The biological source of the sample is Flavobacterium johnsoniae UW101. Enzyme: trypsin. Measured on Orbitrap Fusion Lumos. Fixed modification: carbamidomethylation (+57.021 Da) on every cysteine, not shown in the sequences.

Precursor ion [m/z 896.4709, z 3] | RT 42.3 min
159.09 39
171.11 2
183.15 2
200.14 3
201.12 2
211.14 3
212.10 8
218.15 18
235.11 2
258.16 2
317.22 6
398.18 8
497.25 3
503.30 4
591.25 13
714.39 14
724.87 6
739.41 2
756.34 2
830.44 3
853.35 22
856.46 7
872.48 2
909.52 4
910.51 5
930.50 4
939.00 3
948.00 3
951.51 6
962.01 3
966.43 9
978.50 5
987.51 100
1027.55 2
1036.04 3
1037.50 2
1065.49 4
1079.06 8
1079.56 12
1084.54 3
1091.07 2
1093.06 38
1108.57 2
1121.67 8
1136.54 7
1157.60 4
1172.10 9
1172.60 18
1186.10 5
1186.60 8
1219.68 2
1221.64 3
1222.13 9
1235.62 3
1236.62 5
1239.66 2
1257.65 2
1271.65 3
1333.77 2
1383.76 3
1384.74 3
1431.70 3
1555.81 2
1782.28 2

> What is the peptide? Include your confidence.
FDRGDFDLVAVGRPLLSDPNWVAK - 0.99

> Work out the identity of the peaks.
159.09 -> imm(W) | 171.11 -> int(VA) | 183.15 -> int(PL-CO) | 200.14 -> y2-H2O | 201.12 -> y2-NH3 | 211.14 -> int(PL) | 212.10 -> int(PN) | 218.15 -> y2 | 235.11 -> a2 | 317.22 -> y3 | 398.18 -> int(PNW) | 497.25 -> int(PNWV) | 503.30 -> y4 | 591.25 -> b5 | 714.39 -> y6 | 724.87 -> b13^2+ | 853.35 -> b7 | 909.52 -> y17-NH3^2+ | 966.43 -> b8 | 978.50 -> b18-H2O^2+ | 987.51 -> b18^2+ | 1036.04 -> b19^2+ | 1037.50 -> a9 | 1065.49 -> b9 | 1084.54 -> b20-NH3^2+ | 1093.06 -> b20^2+ | 1136.54 -> b10 | 1186.10 -> b21^2+ | 1186.60 -> b21^2+ isotope | 1239.66 -> y11 | 1431.70 -> b13-NH3

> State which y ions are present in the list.
y2, y3, y4, y6 and y11.

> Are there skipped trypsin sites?
missed=1; after R3.